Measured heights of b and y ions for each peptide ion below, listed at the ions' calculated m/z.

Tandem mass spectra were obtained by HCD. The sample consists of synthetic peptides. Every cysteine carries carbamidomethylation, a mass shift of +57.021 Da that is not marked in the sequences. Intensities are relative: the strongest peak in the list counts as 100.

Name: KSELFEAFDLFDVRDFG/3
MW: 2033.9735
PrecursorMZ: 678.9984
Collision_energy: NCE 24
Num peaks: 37
173.092 1 b3++
216.134 1 b2+
223.108 10 y2+
338.135 3 y3+
345.177 2 b3+
354.669 1 y6++
367.690 3 b6++
403.208 9 b7++
428.203 35 y7++
458.261 10 b4+
476.742 4 b8++
484.745 12 y8++
494.236 20 y4+
534.256 31 b9++
542.259 3 y9++
590.798 20 b10++
593.304 42 y5+
605.329 21 b5+
615.793 4 y10++
664.332 6 b11++
708.331 100 y6+
715.833 1 y12++
721.846 7 b12++
734.372 18 b6+
771.380 1 b13++
789.367 1 y13++
805.409 40 b7+
849.430 15 b14++
855.400 94 y7+
906.944 42 b15++
952.477 13 b8+
968.484 14 y8+
980.478 6 b16++
1067.504 73 b9+
1083.510 13 y9+
1180.589 30 b10+
1230.579 2 y10+

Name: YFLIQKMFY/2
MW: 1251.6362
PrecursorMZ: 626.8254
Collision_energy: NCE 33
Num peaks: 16
182.081 27 y1+
311.139 100 b2+
329.150 18 y2+
415.217 2 y6++
424.223 30 b3+
460.190 3 y3+
537.307 5 b4+
588.285 33 y4+
665.366 4 b5+
716.344 27 y5+
793.461 2 b6+
829.428 20 y6+
924.501 15 b7+
942.512 21 y7+
1071.570 3 b8+
1089.580 4 y8+

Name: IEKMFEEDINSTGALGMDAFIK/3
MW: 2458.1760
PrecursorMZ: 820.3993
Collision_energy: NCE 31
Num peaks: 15
147.113 34 y1+
243.134 25 b2+
260.197 16 y2+
478.302 19 y4+
502.269 13 b4+
511.729 16 b8++
593.329 14 y5+
724.370 12 y6+
781.391 100 y7+
894.475 48 y8+
965.512 18 y9+
1022.534 59 y10+
1109.032 13 y20++
1123.582 17 y11+
1135.534 17 b9+

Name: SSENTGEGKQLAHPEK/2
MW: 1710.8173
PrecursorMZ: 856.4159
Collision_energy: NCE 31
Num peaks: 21
147.113 2 y1+
276.155 3 y2+
373.208 100 y3+
510.267 17 y4+
519.205 5 b5+
581.304 9 y5+
647.841 11 y12++
670.315 8 b13++
694.388 10 y6+
704.863 13 y13++
769.384 11 y14++
783.363 5 b15++
812.900 3 y15++
822.447 13 y7+
1007.563 19 y9+
1018.444 3 b10+
1131.528 3 b11+
1193.627 20 y11+
1202.565 12 b12+
1339.624 37 b13+
1408.718 3 y13+

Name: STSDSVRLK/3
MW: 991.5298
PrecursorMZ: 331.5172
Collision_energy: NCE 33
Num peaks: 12
147.113 30 y1+
189.087 17 b2+
258.187 2 y4++
260.197 12 y2+
301.703 19 y5++
359.216 10 y6++
402.732 9 y7++
416.298 26 y3+
515.366 29 y4+
602.398 100 y5+
717.425 49 y6+
804.457 16 y7+

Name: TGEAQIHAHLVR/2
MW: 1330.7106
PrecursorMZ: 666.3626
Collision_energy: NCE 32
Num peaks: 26
159.076 14 b2+
175.119 27 y1+
274.187 9 y2+
288.119 26 b3+
359.156 17 b4+
366.717 4 y6++
387.271 12 y3+
423.259 2 y7++
487.215 18 b5+
487.288 3 y8++
522.807 30 y9++
524.330 27 y4+
587.328 9 y10++
595.367 45 y5+
600.299 10 b6+
615.839 16 y11++
732.426 100 y6+
737.358 12 b7+
808.395 10 b8+
845.510 47 y7+
945.454 9 b9+
973.569 22 y8+
1044.606 11 y9+
1058.538 4 b10+
1157.606 10 b11+
1173.649 3 y10+

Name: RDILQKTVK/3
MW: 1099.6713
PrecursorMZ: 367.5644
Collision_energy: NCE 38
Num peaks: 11
147.113 25 y1+
246.181 8 y2+
272.135 100 b2+
347.229 9 y3+
385.219 44 b3+
428.256 2 b7++
475.324 4 y4+
498.303 20 b4+
603.382 2 y5+
626.362 9 b5+
754.457 2 b6+

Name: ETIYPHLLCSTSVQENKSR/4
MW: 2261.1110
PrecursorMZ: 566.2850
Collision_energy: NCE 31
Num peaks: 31
175.119 4 y1+
231.098 5 b2+
252.648 2 y4++
262.151 5 y2+
379.195 1 y10+++
381.199 5 y6++
390.246 2 y3+
430.733 6 y7++
432.538 2 y11+++
474.249 10 y8++
504.289 8 y4+
524.773 8 y9++
553.614 76 y14+++
568.289 14 y10++
585.965 100 y15+++
633.331 14 y5+
640.320 29 y16+++
648.304 25 y11++
678.014 4 y17+++
704.846 23 y12++
711.697 1 y18+++
761.388 55 y13++
761.390 55 y6+
829.918 12 y14++
860.458 5 y7+
878.444 13 y15++
947.490 6 y8+
959.976 1 y16++
1048.538 2 y9+
1135.570 3 y10+
1295.601 2 y11+

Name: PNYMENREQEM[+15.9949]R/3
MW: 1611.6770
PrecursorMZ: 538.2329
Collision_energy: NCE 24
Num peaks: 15
175.119 1 y1+
212.103 34 b2+
322.154 6 y2+
375.166 9 b3+
451.197 1 y3+
489.725 18 y7++
506.207 3 b4+
554.246 20 y8++
579.255 1 y4+
619.766 36 y9++
635.249 3 b5+
646.272 6 b10++
701.298 100 y10++
708.298 1 y5+
758.319 91 y11++

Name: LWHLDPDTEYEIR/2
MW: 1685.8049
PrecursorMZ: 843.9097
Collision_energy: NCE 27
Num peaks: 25
175.119 3 y1+
288.203 9 y2+
300.171 2 b2+
417.246 1 y3+
437.230 51 b3+
511.743 1 y8++
550.314 13 b4+
580.309 3 y4+
665.341 29 b5+
694.328 100 y11++
709.352 1 y5+
762.393 1 b6+
787.368 12 y12++
810.399 10 y6+
877.420 2 b7+
925.426 2 y7+
978.468 1 b8+
1022.479 69 y8+
1107.510 1 b9+
1137.506 40 y9+
1250.590 28 y10+
1270.574 1 b10+
1387.649 7 y11+
1399.616 2 b11+
1512.701 1 b12+